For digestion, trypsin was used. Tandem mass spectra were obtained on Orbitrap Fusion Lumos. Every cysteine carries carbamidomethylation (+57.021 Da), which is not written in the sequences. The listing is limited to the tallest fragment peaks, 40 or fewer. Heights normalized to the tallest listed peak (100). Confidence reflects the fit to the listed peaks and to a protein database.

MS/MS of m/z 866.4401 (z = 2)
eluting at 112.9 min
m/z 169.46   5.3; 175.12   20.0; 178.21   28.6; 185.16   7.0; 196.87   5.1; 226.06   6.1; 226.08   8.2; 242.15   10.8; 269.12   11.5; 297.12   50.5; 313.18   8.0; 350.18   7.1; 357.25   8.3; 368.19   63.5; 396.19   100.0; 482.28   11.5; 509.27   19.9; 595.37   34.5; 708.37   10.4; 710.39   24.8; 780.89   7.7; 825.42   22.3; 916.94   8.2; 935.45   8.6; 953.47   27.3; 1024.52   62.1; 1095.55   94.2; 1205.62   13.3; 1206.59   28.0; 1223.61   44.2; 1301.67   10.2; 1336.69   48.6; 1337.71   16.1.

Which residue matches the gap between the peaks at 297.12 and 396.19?
The two peaks differ by 99.07; this matches valine (V), residue mass 99.07.

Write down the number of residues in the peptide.
Its length is 16 residues.

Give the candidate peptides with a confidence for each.
[Gln->pyro-Glu]-QNAVLQAAQDDLGHLR
Estimated confidence: 0.99

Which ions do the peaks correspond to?
175.12: y1 | 482.28: y4 | 595.37: y5 | 710.39: y6 | 825.42: y7 | 953.47: y8 | 1024.52: y9 | 1095.55: y10 | 1223.61: y11 | 1336.69: y12 | 226.08: b2 | 297.12: b3 | 396.19: b4 | 509.27: b5 | 708.37: b7 | 935.45: y8-H2O | 1205.62: y11-H2O | 1206.59: y11-NH3 | 269.12: a3 | 368.19: a4 | 242.15: internal-LQ | 313.18: internal-LQA

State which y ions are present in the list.
y1, y4, y5, y6, y7, y8, y9, y10, y11 and y12.